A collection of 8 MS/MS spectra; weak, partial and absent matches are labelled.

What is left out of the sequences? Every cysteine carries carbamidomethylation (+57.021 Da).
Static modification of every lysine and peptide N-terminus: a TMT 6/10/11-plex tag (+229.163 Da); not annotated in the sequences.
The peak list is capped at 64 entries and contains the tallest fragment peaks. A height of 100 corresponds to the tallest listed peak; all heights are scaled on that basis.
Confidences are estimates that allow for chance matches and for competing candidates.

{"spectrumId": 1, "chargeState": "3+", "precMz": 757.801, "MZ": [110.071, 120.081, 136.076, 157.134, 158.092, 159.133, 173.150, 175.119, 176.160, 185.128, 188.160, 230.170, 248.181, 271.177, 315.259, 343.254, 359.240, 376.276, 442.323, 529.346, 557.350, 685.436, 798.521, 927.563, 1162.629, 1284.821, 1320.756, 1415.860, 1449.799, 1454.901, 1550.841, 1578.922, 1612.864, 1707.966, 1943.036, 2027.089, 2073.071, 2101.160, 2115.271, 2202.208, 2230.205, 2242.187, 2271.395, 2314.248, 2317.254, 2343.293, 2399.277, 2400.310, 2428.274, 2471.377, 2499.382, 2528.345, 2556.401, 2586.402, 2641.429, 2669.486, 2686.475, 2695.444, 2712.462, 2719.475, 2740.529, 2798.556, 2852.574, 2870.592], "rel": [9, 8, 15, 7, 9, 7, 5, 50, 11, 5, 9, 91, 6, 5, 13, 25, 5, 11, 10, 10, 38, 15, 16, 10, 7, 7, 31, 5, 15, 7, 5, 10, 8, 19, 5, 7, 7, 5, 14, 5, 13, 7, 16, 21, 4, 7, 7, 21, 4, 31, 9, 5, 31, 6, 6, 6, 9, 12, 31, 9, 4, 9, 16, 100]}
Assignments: 376.276 = y(1), 343.254 = b(1), 442.323 = b(2), 1454.901 = b(9), 315.259 = a(1), 2271.395 = prec, 230.170 = tag ion
Candidate: LVNLKELADEALQK
Conf.: 90%
Calculated monoisotopic mass: 2270.3818 Da

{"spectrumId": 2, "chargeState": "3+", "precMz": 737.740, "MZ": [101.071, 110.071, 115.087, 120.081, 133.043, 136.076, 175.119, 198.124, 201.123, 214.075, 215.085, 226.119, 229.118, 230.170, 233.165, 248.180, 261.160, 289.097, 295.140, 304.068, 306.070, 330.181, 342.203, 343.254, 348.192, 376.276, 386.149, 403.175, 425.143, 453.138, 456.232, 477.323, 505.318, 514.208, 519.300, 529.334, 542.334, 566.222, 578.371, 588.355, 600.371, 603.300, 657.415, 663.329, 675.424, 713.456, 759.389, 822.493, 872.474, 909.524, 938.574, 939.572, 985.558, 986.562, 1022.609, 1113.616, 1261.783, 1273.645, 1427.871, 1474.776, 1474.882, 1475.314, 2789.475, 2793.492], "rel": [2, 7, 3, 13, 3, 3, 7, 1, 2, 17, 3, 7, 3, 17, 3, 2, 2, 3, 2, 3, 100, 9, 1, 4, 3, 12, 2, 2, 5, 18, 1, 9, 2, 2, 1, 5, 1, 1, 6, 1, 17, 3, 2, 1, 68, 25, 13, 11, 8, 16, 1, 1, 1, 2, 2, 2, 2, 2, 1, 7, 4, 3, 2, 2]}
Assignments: 175.119 = y(1), 456.232 = y(4), 603.300 = y(5), 759.389 = y(7), 872.474 = y(8), 985.558 = y(9), 1113.616 = y(10), 1273.645 = y(11), 343.254 = b(1), 529.334 = b(2), 600.371 = b(3), 713.456 = b(4), 938.574 = b(6), 386.149 = int. PQC, 514.208 = int. PQCQ, 101.071 = immonium Q, 110.071 = immonium H, 120.081 = immonium F, 133.043 = immonium C(cam), 230.170 = tag ion, 939.572 = b(6) 13C
Candidate: LWALPQCQLLGVFSGHR
Conf.: 99%
Calculated monoisotopic mass: 2210.1986 Da

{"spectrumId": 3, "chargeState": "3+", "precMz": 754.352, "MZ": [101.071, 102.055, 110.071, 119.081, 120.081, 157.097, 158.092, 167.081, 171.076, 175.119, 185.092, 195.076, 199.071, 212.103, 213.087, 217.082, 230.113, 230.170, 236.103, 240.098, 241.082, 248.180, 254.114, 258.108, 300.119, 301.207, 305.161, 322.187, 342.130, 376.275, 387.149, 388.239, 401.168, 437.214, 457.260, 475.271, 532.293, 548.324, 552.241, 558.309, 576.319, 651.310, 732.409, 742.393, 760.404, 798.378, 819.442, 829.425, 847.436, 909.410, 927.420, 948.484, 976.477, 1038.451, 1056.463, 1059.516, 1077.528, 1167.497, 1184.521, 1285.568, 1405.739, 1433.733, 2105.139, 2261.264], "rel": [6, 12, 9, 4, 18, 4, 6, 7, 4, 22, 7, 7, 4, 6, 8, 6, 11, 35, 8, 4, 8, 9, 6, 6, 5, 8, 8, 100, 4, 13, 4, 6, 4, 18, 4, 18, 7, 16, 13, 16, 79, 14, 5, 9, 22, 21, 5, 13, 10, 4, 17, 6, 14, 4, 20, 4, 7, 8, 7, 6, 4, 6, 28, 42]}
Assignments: 175.119 = y(1), 322.187 = y(2), 437.214 = y(3), 552.241 = y(4), 651.310 = y(5), 798.378 = y(6), 927.420 = y(7), 1056.463 = y(8), 1184.521 = y(9), 1285.568 = y(10), 301.207 = b(1), 388.239 = b(2), 475.271 = b(3), 576.319 = b(4), 760.404 = b(6), 847.436 = b(7), 976.477 = b(8), 1077.528 = b(9), 158.092 = y(1)-17, 305.161 = y(2)-17, 909.410 = y(7)-18, 1038.451 = y(8)-18, 1167.497 = y(9)-17, 457.260 = b(3)-18, 558.309 = b(4)-18, 742.393 = b(6)-18, 829.425 = b(7)-18, 1059.516 = b(9)-18, 548.324 = a(4), 732.409 = a(6), 819.442 = a(7), 948.484 = a(8), 157.097 = int. PS-28, 167.081 = int. PS-18, 185.092 = int. PS, 199.071 = int. SE-18, 212.103 = int. TQ-18, 217.082 = int. SE, 230.113 = int. TQ, 240.098 = int. QE-18, 258.108 = int. QE, 387.149 = int. QEE, 401.168 = int. PSSE, 101.071 = immonium Q, 102.055 = immonium E, 120.081 = immonium F, 230.170 = tag ion
Candidate: ASSTPSSETQEEFVDDFR
Conf.: 99%
Calculated monoisotopic mass: 2260.0334 Da

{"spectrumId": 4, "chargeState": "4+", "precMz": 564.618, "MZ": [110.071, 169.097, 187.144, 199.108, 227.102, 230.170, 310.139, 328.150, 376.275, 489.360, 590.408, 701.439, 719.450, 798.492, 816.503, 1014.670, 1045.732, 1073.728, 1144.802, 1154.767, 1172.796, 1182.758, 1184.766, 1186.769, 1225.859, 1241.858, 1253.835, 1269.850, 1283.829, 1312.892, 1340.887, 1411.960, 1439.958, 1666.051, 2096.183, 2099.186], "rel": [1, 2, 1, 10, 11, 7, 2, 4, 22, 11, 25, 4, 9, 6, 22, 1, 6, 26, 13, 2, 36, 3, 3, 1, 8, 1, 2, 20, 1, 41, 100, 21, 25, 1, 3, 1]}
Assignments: 376.275 = y(1), 489.360 = y(2), 590.408 = y(3), 719.450 = y(4), 816.503 = y(5), 1073.728 = b(3), 1172.796 = b(4), 1269.850 = b(5), 1340.887 = b(6), 1439.958 = b(7), 1666.051 = b(9), 701.439 = y(4)-18, 798.492 = y(5)-18, 1045.732 = a(3), 1144.802 = a(4), 1241.858 = a(5), 1312.892 = a(6), 1411.960 = a(7), 169.097 = int. PA, 199.108 = int. PE-28, 227.102 = int. PE, 310.139 = int. PET-18, 328.150 = int. PET, 230.170 = tag ion
Candidate: KKEVPAVPETLK
Conf.: 99%
Calculated monoisotopic mass: 2254.4436 Da

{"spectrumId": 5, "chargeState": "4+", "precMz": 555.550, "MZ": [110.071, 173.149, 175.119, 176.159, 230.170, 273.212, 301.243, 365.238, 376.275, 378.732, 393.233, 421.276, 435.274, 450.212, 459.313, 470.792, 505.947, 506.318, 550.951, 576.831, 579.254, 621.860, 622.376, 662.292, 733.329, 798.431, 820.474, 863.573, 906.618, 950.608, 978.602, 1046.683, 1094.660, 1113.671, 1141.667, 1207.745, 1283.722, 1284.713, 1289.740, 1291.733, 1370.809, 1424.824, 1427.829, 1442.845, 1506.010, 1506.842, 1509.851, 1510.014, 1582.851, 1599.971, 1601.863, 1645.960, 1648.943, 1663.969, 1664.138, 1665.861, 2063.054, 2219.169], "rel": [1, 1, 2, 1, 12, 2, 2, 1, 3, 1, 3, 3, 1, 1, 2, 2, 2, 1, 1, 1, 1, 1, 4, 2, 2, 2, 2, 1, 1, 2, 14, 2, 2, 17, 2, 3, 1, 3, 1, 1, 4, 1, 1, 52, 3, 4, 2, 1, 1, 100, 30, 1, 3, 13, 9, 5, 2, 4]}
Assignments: 175.119 = y(1), 798.431 = y(8), 2219.169 = prec, 230.170 = tag ion
Candidate: ISCMDKLDAGGGQRPR
Conf.: 60%

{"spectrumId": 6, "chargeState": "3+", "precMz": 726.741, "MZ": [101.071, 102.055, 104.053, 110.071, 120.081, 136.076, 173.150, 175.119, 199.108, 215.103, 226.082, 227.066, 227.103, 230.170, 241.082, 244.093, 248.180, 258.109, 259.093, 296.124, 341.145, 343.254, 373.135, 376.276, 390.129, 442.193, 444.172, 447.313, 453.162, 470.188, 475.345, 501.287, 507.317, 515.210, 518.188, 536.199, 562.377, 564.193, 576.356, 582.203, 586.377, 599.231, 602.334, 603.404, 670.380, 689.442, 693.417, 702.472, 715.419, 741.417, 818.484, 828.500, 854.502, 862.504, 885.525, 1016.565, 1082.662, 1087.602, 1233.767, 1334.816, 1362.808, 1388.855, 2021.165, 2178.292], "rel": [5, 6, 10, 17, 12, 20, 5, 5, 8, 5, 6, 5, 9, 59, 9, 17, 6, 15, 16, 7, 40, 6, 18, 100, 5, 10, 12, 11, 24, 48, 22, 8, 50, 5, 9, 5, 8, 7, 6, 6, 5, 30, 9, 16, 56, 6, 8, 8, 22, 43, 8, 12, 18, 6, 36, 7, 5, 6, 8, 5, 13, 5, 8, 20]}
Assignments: 376.276 = y(1), 475.345 = y(2), 603.404 = y(3), 702.472 = y(4), 862.504 = y(5), 501.287 = b(3), 602.334 = b(4), 715.419 = b(5), 828.500 = b(6), 885.525 = b(7), 1016.565 = b(8), 1087.602 = b(9), 586.377 = y(3)-17, 101.071 = immonium Q, 104.053 = immonium M, 230.170 = tag ion
Candidate: VGDTLLGMATQCVQVK
Conf.: 99%
Calculated monoisotopic mass: 2177.1954 Da

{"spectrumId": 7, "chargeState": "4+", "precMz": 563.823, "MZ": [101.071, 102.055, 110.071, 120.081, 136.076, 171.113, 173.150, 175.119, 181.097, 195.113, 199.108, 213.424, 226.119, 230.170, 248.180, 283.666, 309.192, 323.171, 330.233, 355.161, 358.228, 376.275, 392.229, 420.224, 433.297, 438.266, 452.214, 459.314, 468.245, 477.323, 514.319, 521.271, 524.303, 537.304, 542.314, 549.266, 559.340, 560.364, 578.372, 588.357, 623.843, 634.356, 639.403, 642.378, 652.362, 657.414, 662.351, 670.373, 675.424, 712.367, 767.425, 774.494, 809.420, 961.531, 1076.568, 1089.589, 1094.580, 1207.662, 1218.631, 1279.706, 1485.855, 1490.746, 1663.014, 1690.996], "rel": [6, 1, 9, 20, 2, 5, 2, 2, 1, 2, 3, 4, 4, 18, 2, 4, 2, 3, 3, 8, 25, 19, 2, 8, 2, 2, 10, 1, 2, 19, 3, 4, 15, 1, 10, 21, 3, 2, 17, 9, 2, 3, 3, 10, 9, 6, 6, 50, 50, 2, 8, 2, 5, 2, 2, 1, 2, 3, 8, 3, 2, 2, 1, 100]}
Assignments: 376.275 = y(1), 477.323 = y(2), 578.372 = y(3), 675.424 = y(4), 774.494 = y(5), 1485.855 = y(11), 358.228 = b(1), 542.314 = b(3), 670.373 = b(4), 767.425 = b(5), 961.531 = b(7), 1089.589 = b(8), 1218.631 = b(9), 459.314 = y(2)-18, 560.364 = y(3)-18, 657.414 = y(4)-18, 524.303 = b(3)-18, 652.362 = b(4)-18, 330.233 = a(1), 514.319 = a(3), 642.378 = a(4), 171.113 = int. PT-28, 181.097 = int. PT-18, 195.113 = int. PP, 199.108 = int. PT, 226.119 = int. QP, 323.171 = int. QPP, 355.161 = int. PQE, 420.224 = int. QPPP, 452.214 = int. PPQE, 468.245 = int. PQEI, 549.266 = int. PPPQE, 662.351 = int. PPPQEI, 712.367 = int. PPQEIF, 101.071 = immonium Q, 102.055 = immonium E, 120.081 = immonium F, 230.170 = tag ion
Candidate: QPSQPPPQEIFVPTTK
Conf.: 99%
Calculated monoisotopic mass: 2251.2618 Da

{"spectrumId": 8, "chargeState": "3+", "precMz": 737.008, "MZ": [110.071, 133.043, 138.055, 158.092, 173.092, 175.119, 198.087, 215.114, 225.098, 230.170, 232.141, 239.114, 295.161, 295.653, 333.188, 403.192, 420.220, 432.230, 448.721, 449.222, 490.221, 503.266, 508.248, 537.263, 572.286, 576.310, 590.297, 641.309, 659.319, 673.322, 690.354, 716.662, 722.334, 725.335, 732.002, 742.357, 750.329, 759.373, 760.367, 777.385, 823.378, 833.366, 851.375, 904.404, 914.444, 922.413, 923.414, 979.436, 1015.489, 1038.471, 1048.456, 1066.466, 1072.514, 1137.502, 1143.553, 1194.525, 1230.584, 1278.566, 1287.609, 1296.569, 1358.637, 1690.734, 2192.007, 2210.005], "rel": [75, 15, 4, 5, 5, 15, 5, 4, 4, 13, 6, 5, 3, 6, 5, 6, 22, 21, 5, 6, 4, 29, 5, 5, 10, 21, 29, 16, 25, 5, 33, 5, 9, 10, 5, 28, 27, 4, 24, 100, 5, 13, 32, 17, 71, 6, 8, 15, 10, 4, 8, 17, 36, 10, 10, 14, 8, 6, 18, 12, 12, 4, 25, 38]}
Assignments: 175.119 = y(1), 232.141 = y(2), 333.188 = y(3), 420.220 = y(4), 576.310 = y(6), 690.354 = y(7), 777.385 = y(8), 914.444 = y(9), 1015.489 = y(10), 508.248 = y(10)^2, 1072.514 = y(11), 1143.553 = y(12), 1230.584 = y(13), 1287.609 = y(14), 1358.637 = y(15), 432.230 = b(2), 503.266 = b(3), 590.297 = b(4), 750.329 = b(5), 851.375 = b(6), 922.413 = b(7), 979.436 = b(8), 1066.466 = b(9), 1137.502 = b(10), 1194.525 = b(11), 1690.734 = b(16), 158.092 = y(1)-17, 215.114 = y(2)-17, 403.192 = y(4)-17, 673.322 = y(7)-17, 759.373 = y(8)-18, 448.721 = y(9)-18^2, 833.366 = b(6)-18, 904.404 = b(7)-18, 1048.456 = b(9)-18, 722.334 = a(5), 823.378 = a(6), 1038.471 = a(9), 173.092 = int. TA, 225.098 = int. HS, 239.114 = int. TH, 110.071 = immonium H, 133.043 = immonium C(cam), 230.170 = tag ion
Candidate: SDASCTAGSAGTHSNGVSTGR
Conf.: 99%
Calculated monoisotopic mass: 2208.0028 Da

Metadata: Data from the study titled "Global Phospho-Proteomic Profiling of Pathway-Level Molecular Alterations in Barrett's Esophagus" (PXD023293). The sample derives from Homo sapiens. The proteins had been digested by trypsin. Measurements were performed with Q Exactive HF-X as the instrument. Fragments with a clear isotope pattern were recalculated as singly charged ions.